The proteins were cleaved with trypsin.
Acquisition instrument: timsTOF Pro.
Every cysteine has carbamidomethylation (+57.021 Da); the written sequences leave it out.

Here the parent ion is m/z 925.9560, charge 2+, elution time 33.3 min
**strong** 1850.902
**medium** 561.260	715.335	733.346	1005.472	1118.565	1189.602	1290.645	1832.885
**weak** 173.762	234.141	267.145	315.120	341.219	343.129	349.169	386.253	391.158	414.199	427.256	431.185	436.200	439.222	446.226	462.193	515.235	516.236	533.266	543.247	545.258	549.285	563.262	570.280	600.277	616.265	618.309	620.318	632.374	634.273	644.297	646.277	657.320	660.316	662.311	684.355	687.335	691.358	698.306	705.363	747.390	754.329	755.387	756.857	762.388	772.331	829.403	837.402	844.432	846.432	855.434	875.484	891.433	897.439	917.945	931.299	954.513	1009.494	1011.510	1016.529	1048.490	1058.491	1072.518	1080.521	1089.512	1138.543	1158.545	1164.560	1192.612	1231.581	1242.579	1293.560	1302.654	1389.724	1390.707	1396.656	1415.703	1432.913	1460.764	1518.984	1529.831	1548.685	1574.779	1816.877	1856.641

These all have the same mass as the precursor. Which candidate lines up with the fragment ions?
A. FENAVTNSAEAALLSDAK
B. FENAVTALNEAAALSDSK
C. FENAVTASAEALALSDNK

B.

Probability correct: 99%
Explained peaks: 1850.902 -> p, 1290.645 -> y13, 1005.472 -> y10, 561.260 -> b5, 1118.565 -> y11, 715.335 -> b7-H2O, 1189.602 -> y12, 733.346 -> b7, 846.432 -> b8, 462.193 -> b4, 662.311 -> b6, 829.403 -> b8-NH3, 762.388 -> y8, 644.297 -> b6-H2O, 620.318 -> y6, 891.433 -> y9, 549.285 -> y5, 391.158 -> b3, 533.266 -> a5, 1231.581 -> b12, 1415.703 -> b14, 691.358 -> y7, 436.200 -> y4, 1089.512 -> b10, 543.247 -> b5-H2O, 234.141 -> y2, 1389.724 -> y14, 349.169 -> y3, 1460.764 -> y15, 1574.779 -> y16, 446.226 -> y9^2